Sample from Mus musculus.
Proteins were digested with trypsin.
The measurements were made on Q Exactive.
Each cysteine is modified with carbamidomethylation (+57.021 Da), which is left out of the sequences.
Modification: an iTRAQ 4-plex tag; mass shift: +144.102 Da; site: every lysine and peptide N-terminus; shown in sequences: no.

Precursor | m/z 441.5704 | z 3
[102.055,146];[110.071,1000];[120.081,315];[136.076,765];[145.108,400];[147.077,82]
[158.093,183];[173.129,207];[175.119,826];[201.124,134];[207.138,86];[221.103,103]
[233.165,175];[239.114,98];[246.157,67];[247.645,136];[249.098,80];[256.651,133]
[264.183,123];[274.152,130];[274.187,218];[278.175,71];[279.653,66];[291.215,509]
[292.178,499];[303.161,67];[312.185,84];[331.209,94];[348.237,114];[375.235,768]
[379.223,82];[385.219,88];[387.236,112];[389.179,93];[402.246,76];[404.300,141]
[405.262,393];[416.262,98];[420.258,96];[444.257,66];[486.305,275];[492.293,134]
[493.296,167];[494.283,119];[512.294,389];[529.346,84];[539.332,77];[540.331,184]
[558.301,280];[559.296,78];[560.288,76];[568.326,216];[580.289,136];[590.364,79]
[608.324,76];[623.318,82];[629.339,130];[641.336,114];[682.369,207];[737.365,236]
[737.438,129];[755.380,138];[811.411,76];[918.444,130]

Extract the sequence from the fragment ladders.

The neutral mass of the precursor (m/z 441.5704, 3+) is 1321.689 Da.

y-ion ladder, read starting at the C-terminus, from H2O plus a proton (19.018):
y1 175.119: +156.101 = R
y2 274.187: +99.068 = V
y3 375.235: +101.048 = T
y4 512.294: +137.059 = H
y5 641.336: +129.042 = E
y6 755.380: +114.044 = N
y7 918.444: +163.064 = Y
Spacing between the final y ion and MH+: 404.25 = tentatively F + L/I, after taking off the terminal +144.10, order unknown

b ladder (N-terminus first), start = proton (1.007):
b1 292.178: +291.171 = F with the terminal +144.10
b2 405.262: +113.084 = L/I
b3 568.326: +163.064 = Y
b4 682.369: +114.043 = N
b5 811.411: +129.042 = E

Assigned peptide FLYNEHTVR, theoretical mass 1321.690 Da. The ladders do not distinguish L from I.

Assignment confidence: 99%
Peak labels: 175.12 (y1); 274.19 (y2); 375.24 (y3); 512.29 (y4); 256.65 (y4²⁺); 641.34 (y5); 755.38 (y6); 918.44 (y7); 292.18 (b1); 405.26 (b2); 568.33 (b3); 682.37 (b4); 811.41 (b5); 158.09 (y1-NH3); 494.28 (y4-H2O); 247.65 (y4-H2O²⁺); 737.37 (y6-H2O); 264.18 (a1); 540.33 (a3); 173.13 (internal-TV-CO); 201.12 (internal-TV); 221.10 (internal-HT-H2O); 239.11 (internal-HT); 102.06 (imm(E)); 110.07 (imm(H)); 120.08 (imm(F)); 136.08 (imm(Y)); 145.11 (tag ion)